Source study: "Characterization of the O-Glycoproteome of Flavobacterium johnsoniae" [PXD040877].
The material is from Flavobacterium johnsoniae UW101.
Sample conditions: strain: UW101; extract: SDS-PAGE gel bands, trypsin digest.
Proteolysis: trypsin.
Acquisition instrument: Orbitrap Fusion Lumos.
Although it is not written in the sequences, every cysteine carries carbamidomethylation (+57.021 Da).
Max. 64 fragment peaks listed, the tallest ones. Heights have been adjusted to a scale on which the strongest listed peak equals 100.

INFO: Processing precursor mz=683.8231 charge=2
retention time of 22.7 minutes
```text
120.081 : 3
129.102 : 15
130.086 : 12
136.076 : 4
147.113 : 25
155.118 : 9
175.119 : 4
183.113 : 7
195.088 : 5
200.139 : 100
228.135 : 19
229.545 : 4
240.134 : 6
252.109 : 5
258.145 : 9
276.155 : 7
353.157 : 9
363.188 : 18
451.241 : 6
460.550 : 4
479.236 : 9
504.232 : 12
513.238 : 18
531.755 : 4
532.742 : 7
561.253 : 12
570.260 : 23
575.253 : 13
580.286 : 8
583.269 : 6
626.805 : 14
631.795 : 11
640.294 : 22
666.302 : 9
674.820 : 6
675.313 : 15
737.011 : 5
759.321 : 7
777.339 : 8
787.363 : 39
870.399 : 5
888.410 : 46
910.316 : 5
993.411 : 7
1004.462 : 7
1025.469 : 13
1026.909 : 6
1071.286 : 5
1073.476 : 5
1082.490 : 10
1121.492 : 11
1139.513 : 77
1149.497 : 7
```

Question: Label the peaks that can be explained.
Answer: 147.113 y1 | 276.155 y2 | 363.188 y3 | 583.269 y5 | 640.294 y6 | 787.363 y7 | 888.410 y8 | 1025.469 y9 | 513.238 y9^2 | 1082.490 y10 | 1139.513 y11 | 570.260 y11^2 | 626.805 y12^2 | 228.135 b2 | 479.236 b5 | 580.286 b6 | 1004.462 b10 | 129.102 y1-18 | 130.086 y1-17 | 258.145 y2-18 | 870.399 y8-18 | 504.232 y9-18^2 | 532.742 y10-18^2 | 1121.492 y11-18 | 561.253 y11-18^2 | 1073.476 b11-18 | 200.139 a2 | 451.241 a5 | 674.820 parent-18^2 | 675.313 parent-17^2 | 195.088 internal GH | 252.109 internal GGH | 353.157 internal GGHT | 120.081 F immonium | 136.076 Y immonium

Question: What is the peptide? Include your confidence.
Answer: NIGGHTFGGYSEK
Reliability: secure

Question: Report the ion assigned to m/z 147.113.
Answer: The signal at m/z 147.113 is annotated y1: the last residue (K), charge 1+.

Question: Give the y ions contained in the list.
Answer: y1, y2, y3, y5, y6, y7, y8, y9, y10, y11 and y12.

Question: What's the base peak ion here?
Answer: It is a2 at m/z 200.139: the first 2 residues (NI), charge 1+, minus CO.